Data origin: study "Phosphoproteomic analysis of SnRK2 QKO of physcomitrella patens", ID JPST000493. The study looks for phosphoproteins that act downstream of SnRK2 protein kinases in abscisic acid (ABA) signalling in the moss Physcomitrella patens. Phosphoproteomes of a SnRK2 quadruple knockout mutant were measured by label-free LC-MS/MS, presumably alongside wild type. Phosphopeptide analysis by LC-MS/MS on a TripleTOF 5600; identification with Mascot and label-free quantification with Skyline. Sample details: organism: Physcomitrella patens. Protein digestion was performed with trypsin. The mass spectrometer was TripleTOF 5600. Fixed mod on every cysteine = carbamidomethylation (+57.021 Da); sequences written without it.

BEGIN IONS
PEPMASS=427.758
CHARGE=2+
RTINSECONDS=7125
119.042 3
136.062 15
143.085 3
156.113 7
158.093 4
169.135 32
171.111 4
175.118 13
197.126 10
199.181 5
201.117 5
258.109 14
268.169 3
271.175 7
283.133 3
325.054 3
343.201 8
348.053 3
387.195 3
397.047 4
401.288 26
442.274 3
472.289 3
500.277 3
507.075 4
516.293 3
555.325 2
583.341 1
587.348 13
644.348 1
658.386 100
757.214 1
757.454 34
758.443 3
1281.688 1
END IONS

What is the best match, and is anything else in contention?
  PVAADILR, probability 98%

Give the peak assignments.
- y1-NH3, 158.093
- a2, 169.135
- int VA, 171.111
- y1, 175.118
- b2, 197.126
- int AAD, 258.109
- y2-NH3, 271.175
- y3, 401.288
- y5, 587.348
- y6, 658.386
- y7, 757.454

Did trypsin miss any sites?
None.

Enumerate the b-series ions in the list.
b2.

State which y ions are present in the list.
y1, y3, y5, y6 and y7.

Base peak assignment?
The peak at m/z 658.386 is assigned to y6, which represents the last 6 residues (AADILR), charge 1+.